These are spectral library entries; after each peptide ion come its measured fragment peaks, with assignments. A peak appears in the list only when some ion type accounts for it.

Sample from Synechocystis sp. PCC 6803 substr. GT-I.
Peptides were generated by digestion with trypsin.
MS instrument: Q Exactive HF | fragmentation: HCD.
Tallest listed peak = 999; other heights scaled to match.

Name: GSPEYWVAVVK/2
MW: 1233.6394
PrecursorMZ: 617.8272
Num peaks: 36
117.066 140 a2
129.102 177 y1-H2O
130.086 157 y1-NH3
136.076 85 immonium Y
143.118 22 internal VA-CO
145.061 153 b2
147.113 393 y1
159.092 33 immonium W
171.113 185 internal VA
185.092 21 internal SP
199.108 707 internal PE-CO
224.103 48 b3-H2O
227.103 821 internal PE
246.181 297 y2
270.181 38 internal VAV
286.156 31 internal WV
345.250 80 y3
350.149 39 internal YW
357.191 33 internal WVA
390.167 173 internal PEY
416.287 167 y4
449.219 40 internal YWV
456.259 28 internal WVAV
515.356 175 y5
520.257 84 internal YWVA
536.797 123 y9-H2O^2
545.801 999 y9^2
576.247 43 internal PEYW
608.822 23 prec-H2O^2
609.324 26 prec-H2O^2 iso1
675.313 94 internal PEYWV
701.434 377 y6
746.351 180 internal PEYWVA
864.498 884 y7
993.541 343 y8
1090.593 119 y9
Confidence: very strong

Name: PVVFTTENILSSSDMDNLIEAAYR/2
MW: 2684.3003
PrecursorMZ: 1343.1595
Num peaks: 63
197.129 389 b2
247.143 20 internal VF
249.123 19 internal FT
296.197 400 b3
330.180 17 internal VFT-H2O
338.182 132 y2
345.140 23 internal TEN
348.190 27 internal VFT
409.219 141 y3
415.270 100 a4
443.265 153 b4
458.224 19 internal TENI
480.256 258 y4
516.318 31 a5
526.302 89 b5-H2O
544.313 130 b5
609.297 272 y5
627.349 86 b6-H2O
645.361 50 b6
722.383 152 y6
756.392 99 b7-H2O
774.404 123 b7
835.470 72 y7
860.451 42 a8
870.436 74 b8-H2O
871.425 88 b8-NH3
888.446 265 b8
949.510 265 y8
973.534 51 a9
983.520 68 b9-H2O
984.510 62 b9-NH3
1001.530 392 b9
1064.539 96 y9
1097.594 32 b10-NH3
1114.614 87 b10
1183.639 17 b11-H2O
1184.629 18 b11-NH3
1195.578 226 y10
1201.649 32 b11
1310.605 135 y11
1334.151 29 prec-H2O^2
1334.652 54 prec-NH3^2
1397.638 272 y12
1466.661 19 y13-H2O
1484.669 438 y13
1553.690 52 y14-H2O
1571.702 927 y14
1666.767 52 y15-H2O
1667.774 65 y15-H2O iso1
1684.786 999 y15
1797.870 182 y16
1894.898 39 y17-NH3
1911.914 295 y17
1963.938 19 b18
2022.950 29 y18-H2O
2023.939 39 y18-NH3
2040.958 190 y18
2124.991 24 y19-NH3
2142.006 196 y19
2226.041 24 y20-NH3
2243.053 178 y20
2390.125 113 y21
2489.197 31 y22
Confidence: very strong

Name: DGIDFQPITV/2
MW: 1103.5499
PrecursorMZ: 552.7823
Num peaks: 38
84.045 91 immonium Q-NH3
86.097 999 immonium L/I
88.040 45 a1
101.071 89 immonium Q
118.087 315 y1
120.081 110 immonium F
145.061 22 a2
173.056 51 b2
183.150 363 internal PI-CO
187.145 15 internal IT-CO
201.123 124 y2-H2O
211.145 243 internal PI
215.139 61 internal IT
219.134 939 y2
229.118 44 internal ID
235.108 87 internal DF-CO
258.145 57 a3
263.103 97 internal DF
268.130 25 b3-H2O
276.135 68 internal FQ
286.140 143 b3
294.181 63 internal PIT-H2O
312.192 267 internal PIT
339.203 57 internal QPI
383.157 24 b4-H2O
391.161 124 internal DFQ
401.166 163 b4
411.260 88 y4-H2O
429.271 225 y4
488.212 18 internal DFQP
520.240 52 a5
530.226 39 b5-H2O
539.320 37 y5-H2O
548.236 102 b5
648.298 22 a6
658.284 54 b6-H2O
676.294 144 b6
773.348 25 b7
Confidence: very strong

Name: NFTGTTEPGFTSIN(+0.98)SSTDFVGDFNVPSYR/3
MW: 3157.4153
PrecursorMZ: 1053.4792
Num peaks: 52
234.124 55 a2
235.108 17 internal DF-CO
262.119 107 b2
263.104 14 internal DF
302.151 14 internal PGF
338.181 16 y2
363.166 38 b3
364.148 14 internal TDF
402.177 13 b4-H2O
403.201 21 internal PGFT
419.192 17 internal DFVG
425.214 30 y3
434.167 13 internal GDFN
490.226 19 internal PGFTS
503.225 20 b5-H2O
505.240 52 y4-NH3
521.236 28 b5
522.267 999 y4
603.315 21 internal PGFTSI
604.270 33 b6-H2O
621.335 83 y5
622.282 15 b6
733.315 131 b7-H2O
735.379 109 y6
751.325 114 b7
882.447 162 y7
894.401 13 y16-H2O^2
905.401 14 b9
997.474 96 y8
1034.456 21 b10-H2O
1036.479 23 y9-H2O
1037.469 31 y9-NH3
1135.506 15 b11-H2O
1153.564 190 y10
1204.552 34 y22^2
1222.532 16 b12-H2O
1240.544 13 b12
1300.632 75 y11
1335.622 23 b13-H2O
1336.621 31 b13-H2O iso1
1353.636 18 b13
1415.660 72 y12
1468.649 19 b14
1516.705 37 y13
1586.709 12 y14-NH3
1603.742 23 y14
1673.749 15 y15-NH3
1690.766 28 y15
1787.776 20 y16-H2O
1788.785 24 y16-NH3
1805.794 37 y16
1858.801 26 b18
Confidence: very strong